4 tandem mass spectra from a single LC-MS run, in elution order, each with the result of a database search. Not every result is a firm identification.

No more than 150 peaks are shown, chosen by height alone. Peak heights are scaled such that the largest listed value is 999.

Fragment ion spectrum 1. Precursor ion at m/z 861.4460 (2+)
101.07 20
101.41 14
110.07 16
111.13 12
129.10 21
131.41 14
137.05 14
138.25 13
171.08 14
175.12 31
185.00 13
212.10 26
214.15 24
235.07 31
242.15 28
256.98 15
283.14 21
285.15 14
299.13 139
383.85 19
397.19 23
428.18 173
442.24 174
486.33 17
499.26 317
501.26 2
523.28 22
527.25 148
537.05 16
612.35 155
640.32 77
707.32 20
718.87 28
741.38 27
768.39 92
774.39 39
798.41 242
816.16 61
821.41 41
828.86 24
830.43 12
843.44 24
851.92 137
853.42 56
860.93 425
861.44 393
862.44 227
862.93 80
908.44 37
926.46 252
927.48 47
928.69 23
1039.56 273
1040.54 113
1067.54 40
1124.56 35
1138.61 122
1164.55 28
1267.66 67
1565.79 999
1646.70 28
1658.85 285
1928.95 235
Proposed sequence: GVP[Oxidation]GQEVIQGEIGPP[Oxidation]GR (medium)
Ions assigned:
y1+: 175.12
y4+: 442.24
y5+: 499.26
y6+: 612.35
y7+: 741.38
y8+: 798.41
y9+: 926.46
y10+: 1039.56
y12+: 1267.66
y15+: 1565.79
y15-H2O++: 774.39
a2+: 129.10
a3+: 242.15
P[Oxidation]G internal: 171.08
P[Oxidation]GQ internal: 299.13
P[Oxidation]GQE internal: 428.18
P[Oxidation]GQEV internal: 527.25
immonium Q: 101.07

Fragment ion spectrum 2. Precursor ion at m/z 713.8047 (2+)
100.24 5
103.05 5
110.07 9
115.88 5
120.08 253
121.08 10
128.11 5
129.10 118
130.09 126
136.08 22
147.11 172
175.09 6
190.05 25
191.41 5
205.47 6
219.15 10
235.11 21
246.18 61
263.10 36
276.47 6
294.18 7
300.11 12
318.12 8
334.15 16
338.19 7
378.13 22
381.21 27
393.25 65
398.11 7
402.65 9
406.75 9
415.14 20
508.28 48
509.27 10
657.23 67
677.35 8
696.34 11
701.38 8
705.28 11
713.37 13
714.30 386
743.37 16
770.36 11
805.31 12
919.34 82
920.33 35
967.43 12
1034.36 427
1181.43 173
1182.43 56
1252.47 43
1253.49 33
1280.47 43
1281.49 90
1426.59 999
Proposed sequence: C[Pyro-carbamidomethyl]RDGGQFDDFVK (medium)
Ions assigned:
y1+: 147.11
y2+: 246.18
y3+: 393.25
y4+: 508.28
y6+: 770.36
b2+: 300.11
b3+: 415.14
b6+: 657.23
b7++: 402.65
b8+: 919.34
b9+: 1034.36
b10+: 1181.43
b11+: 1280.47
y1-H2O+: 129.10
y1-NH3+: 130.09
b3-NH3+: 398.11
precursor-NH3++: 705.28
FD-CO internal: 235.11
FD internal: 263.10
FDD internal: 378.13
immonium F: 120.08
immonium F isotope: 121.08
b10+ isotope: 1182.43

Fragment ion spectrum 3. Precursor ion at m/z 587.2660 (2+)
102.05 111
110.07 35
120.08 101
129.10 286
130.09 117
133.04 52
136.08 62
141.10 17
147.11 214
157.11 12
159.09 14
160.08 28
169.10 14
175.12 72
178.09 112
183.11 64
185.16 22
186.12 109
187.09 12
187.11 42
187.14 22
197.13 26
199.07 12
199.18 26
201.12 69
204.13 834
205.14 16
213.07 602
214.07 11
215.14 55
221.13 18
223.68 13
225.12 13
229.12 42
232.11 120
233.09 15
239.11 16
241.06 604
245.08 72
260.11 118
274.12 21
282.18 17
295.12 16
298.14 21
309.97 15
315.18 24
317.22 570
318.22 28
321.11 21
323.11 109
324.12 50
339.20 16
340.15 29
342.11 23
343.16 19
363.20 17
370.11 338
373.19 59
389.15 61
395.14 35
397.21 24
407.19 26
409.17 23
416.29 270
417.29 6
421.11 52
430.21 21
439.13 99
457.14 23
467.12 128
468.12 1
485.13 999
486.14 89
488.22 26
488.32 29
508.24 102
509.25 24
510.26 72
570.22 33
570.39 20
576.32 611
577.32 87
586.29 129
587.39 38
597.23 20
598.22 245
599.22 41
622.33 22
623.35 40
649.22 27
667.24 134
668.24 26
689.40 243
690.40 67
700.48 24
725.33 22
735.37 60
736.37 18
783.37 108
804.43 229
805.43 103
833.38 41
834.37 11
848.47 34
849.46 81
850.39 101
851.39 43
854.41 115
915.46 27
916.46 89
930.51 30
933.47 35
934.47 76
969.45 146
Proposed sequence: C[Pyro-carbamidomethyl]PEDLC[Carbamidomethyl]VLGK (medium)
Ions assigned:
y1+: 147.11
y2+: 204.13
y3+: 317.22
y4+: 416.29
y5+: 576.32
y6+: 689.40
y7+: 804.43
y8+: 933.47
b2+: 241.06
b3+: 370.11
b4+: 485.13
b5+: 598.22
y1-H2O+: 129.10
y1-NH3+: 130.09
y2-H2O+: 186.12
y2-NH3+: 187.11
y8-H2O+: 915.46
b4-H2O+: 467.12
a2+: 213.07
a3+: 342.11
a4+: 457.14
a5+: 570.22
DL-CO internal: 201.12
DL internal: 229.12
C[Carbamidomethyl]V-CO internal: 232.11
ED internal: 245.08
C[Carbamidomethyl]V internal: 260.11
LC[Carbamidomethyl] internal: 274.12
LC[Carbamidomethyl]V internal: 373.19
DLC[Carbamidomethyl] internal: 389.15
C[Carbamidomethyl]VLG internal: 430.21
DLC[Carbamidomethyl]V internal: 488.22
immonium E: 102.05
immonium C(cam): 133.04
y2+ isotope: 205.14
a2+ isotope: 214.07
y3+ isotope: 318.22
y4+ isotope: 417.29
b4+ isotope: 486.14
y5+ isotope: 577.32
b5+ isotope: 599.22
y7+ isotope: 805.43

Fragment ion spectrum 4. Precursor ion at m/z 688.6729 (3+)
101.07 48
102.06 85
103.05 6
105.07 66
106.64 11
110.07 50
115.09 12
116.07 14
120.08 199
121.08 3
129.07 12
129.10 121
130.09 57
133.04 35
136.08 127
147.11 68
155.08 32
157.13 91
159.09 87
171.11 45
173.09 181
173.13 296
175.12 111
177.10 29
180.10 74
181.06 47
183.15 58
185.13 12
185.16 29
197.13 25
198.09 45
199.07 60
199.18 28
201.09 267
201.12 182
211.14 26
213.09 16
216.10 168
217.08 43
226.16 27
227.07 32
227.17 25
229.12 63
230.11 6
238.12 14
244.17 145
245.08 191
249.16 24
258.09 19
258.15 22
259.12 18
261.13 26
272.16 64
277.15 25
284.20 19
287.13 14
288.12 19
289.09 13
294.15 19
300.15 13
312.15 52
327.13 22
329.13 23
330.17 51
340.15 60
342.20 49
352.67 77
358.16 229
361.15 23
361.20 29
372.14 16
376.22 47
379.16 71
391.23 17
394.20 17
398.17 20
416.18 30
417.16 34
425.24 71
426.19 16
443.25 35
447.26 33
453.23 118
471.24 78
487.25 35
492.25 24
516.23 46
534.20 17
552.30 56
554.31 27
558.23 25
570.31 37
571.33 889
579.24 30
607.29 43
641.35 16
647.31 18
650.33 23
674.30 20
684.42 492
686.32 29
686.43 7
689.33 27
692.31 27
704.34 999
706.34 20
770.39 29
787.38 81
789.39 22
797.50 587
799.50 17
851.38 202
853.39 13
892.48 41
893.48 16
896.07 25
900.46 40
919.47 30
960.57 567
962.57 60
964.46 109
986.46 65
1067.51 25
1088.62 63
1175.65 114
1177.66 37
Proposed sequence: EDLLVAETDILM[Oxidation]PC[Carbamidomethyl]ATQK picked at isotope +1 (high)
Ions assigned:
y1+: 147.11
y3+: 376.22
y4+: 447.26
y5+: 607.29
y6+: 704.34
y6++: 352.67
y7+: 851.38
y7++: 426.19
y8+: 964.46
y11++: 647.31
b2+: 245.08
b3+: 358.16
b4+: 471.24
b5+: 570.31
b6+: 641.35
b7+: 770.39
b9+: 986.46
y1-H2O+: 129.10
y1-NH3+: 130.09
y2-NH3+: 258.15
y3-NH3++: 180.10
y6-H2O+: 686.32
y7-CH4SO+: 787.38
y7-CH4SO++: 394.20
y8-CH4SO+: 900.46
b2-H2O+: 227.07
b3-H2O+: 340.15
b4-H2O+: 453.23
b5-H2O+: 552.30
a1+: 102.06
a2+: 217.08
a3+: 330.17
a4+: 443.25
LVA internal: 284.20
VAE internal: 300.15
PC[Carbamidomethyl]A internal: 329.13
DLL internal: 342.20
AETD internal: 417.16
PC[Carbamidomethyl]ATQ internal: 558.23
immonium Q: 101.07
immonium C(cam): 133.04

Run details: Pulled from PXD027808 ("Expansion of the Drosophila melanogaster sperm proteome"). The sample is from Drosophila melanogaster. Proteomic analysis of sperm isolated from seminal vesicles of Drosophila melanogaster males to expand the sperm proteome. Sperm came from 7-day-old virgin and mated males, about 300 males pooled per replicate, with two biological replicates per condition planned. Sample details: strain: w1118; material: sperm from seminal vesicles; time: 7 days old; medium: cornmeal medium. Proteins were subjected to digestion with trypsin. Measurements were performed with Q Exactive as the instrument.